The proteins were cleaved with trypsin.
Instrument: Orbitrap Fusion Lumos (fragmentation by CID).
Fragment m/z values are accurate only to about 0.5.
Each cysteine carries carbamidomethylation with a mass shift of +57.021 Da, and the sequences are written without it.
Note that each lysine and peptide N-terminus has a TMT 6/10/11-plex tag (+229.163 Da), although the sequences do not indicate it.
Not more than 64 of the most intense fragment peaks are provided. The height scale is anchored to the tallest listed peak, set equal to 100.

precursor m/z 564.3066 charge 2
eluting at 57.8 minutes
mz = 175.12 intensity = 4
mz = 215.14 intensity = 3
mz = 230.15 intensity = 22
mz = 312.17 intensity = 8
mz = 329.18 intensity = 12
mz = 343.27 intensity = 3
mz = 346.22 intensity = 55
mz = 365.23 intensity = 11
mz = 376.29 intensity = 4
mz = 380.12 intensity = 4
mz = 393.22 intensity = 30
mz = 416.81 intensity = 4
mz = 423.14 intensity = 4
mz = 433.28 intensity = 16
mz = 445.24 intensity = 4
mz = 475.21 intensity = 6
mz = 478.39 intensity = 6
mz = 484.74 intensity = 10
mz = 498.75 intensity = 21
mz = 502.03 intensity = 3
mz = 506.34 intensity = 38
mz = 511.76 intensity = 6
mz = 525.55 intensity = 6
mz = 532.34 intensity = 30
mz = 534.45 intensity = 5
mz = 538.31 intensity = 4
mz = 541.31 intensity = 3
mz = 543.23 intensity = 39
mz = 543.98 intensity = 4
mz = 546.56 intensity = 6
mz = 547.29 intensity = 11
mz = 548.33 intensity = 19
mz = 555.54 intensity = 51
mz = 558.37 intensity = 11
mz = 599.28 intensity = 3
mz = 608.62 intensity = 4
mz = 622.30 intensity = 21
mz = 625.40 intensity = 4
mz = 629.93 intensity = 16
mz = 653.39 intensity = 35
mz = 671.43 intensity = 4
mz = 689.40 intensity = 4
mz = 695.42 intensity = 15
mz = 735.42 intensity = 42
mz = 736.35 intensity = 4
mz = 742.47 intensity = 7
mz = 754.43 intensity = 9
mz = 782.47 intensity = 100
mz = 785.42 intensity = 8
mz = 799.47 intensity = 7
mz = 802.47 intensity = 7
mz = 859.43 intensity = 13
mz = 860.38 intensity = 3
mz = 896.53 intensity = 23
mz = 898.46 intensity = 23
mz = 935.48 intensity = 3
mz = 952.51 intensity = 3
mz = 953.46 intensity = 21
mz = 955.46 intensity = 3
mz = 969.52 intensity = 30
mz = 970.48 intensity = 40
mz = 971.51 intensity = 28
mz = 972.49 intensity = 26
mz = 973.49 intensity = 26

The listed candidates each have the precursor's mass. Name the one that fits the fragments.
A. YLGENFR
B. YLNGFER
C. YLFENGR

Select C (YLFENGR). Matched b and y ions per candidate: 6 for A, 6 for B and 11 for C.

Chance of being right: 99%
Ion assignments:
y1: 175.12
y2-17: 215.14
y3-17: 329.18
y3: 346.22
a1: 365.23
b1: 393.22
y4: 475.21
a2: 478.39
b2: 506.34
prec-18(2+): 555.54
y5: 622.30
a3: 625.40
b3: 653.39
y6: 735.42
y6 iso1: 736.35
a4: 754.43
b4: 782.47
b5: 896.53
b6-18: 935.48
b6: 953.46